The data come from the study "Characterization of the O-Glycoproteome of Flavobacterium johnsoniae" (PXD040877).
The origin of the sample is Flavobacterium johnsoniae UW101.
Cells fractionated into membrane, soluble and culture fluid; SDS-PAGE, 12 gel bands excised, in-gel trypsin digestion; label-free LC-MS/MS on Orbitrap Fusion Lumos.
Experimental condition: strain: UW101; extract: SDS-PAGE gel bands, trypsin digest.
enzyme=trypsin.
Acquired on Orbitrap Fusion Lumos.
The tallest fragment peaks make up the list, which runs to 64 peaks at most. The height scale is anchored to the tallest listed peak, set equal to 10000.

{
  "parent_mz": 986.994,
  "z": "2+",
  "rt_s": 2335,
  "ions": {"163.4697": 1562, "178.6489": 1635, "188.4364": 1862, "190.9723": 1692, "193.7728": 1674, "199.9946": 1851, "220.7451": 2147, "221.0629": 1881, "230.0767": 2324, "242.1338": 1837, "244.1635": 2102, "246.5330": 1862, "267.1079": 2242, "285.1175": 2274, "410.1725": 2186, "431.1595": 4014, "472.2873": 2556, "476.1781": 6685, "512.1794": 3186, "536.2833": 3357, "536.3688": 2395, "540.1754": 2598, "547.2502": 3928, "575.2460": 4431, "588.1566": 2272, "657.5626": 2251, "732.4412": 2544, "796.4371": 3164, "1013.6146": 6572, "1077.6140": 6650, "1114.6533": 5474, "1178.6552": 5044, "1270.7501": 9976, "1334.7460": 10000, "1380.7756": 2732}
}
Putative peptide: GDGM[+15.9949]YVGVTPALFINM[+15.9949]KK, strong
Modifications: oxidation on M4 and oxidation on M16
Monoisotopic mass: 1971.9798 Da
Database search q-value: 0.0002
Protein's organism: Flavobacterium johnsoniae
Precursor neutral mass: 1971.973 Da
Annotation:
1334.7460	y12
1270.7501	y12-CH4SO
476.1781	b5-CH4SO
1077.6140	y9
1013.6146	y9-CH4SO
1114.6533	y10-CH4SO
1178.6552	y10
575.2460	b6-CH4SO
536.2833	y4
512.1794	a5
796.4371	y6
540.1754	b5
472.2873	y4-CH4SO
732.4412	y6-CH4SO
230.0767	b3
410.1725	int. M[+15.9949]YV